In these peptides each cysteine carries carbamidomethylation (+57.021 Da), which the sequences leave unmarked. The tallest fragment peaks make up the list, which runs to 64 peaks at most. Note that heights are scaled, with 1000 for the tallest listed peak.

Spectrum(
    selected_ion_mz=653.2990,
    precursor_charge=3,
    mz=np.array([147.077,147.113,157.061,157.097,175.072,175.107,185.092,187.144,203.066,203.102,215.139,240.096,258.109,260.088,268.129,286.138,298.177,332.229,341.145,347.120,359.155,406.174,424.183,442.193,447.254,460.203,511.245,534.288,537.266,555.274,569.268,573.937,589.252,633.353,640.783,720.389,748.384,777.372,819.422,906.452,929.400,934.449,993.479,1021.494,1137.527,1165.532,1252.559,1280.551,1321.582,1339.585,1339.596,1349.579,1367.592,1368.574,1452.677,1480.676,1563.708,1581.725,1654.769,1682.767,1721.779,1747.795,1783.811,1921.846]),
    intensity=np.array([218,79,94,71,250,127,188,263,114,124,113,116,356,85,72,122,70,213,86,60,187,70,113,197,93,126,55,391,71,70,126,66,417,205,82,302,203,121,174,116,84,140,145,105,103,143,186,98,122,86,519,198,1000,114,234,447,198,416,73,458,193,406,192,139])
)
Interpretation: SSTTTISDGSSDAS[+27.9949]VSDGKK (probable)
PTMs: formylation on S14 | Theoretical neutral mass: 1956.8760 Da | Precursor mass error: -0.4 ppm | Backbone bonds with an ion: 16 of 19 | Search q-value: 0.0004 | Observed mass: 1956.875 Da | Order not shown by the fragments: G9-S10, G18-K19
Peak identities:
| m/z | ion |
|---|---|
| 147.11 | y1 |
| 332.23 | y3 |
| 447.25 | y4 |
| 534.29 | y5 |
| 633.35 | y6 |
| 748.38 | y7 |
| 819.42 | y8 |
| 934.45 | y9 |
| 511.25 | y10^2+ |
| 1165.53 | y12 |
| 1280.55 | y13 |
| 640.78 | y13^2+ |
| 1367.59 | y14 |
| 1480.68 | y15 |
| 1581.73 | y16 |
| 1682.77 | y17 |
| 1783.81 | y18 |
| 175.07 | b2 |
| 1349.58 | y14-H2O |
| 1563.71 | y16-H2O |
| 157.06 | b2-H2O |
| 258.11 | b3-H2O |
| 359.16 | b4-H2O |
| 460.20 | b5-H2O |
| 147.08 | a2 |
| 175.11 | internal-TT-CO |
| 185.09 | internal-TT-H2O |
| 187.14 | internal-TI-CO |
| 203.07 | internal-SD |
| 203.10 | internal-TT |
| 215.14 | internal-TI |
| 260.09 | internal-SDG |
| 268.13 | internal-AS[+27.9949]V-H2O |
| 286.14 | internal-AS[+27.9949]V |
| 347.12 | internal-SDGS |

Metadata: The biological source of the sample is Arabidopsis thaliana. Experimental condition: strain: Col-0; material: root; treatment: biotin 150 µM, 1 h; extract: streptavidin pull-down of biotinylated proteins. The enzyme used for digestion was trypsin. The instrument in this experiment was Q Exactive HF. Fragment peaks have been charge-reduced to 1+ wherever their charge could be determined.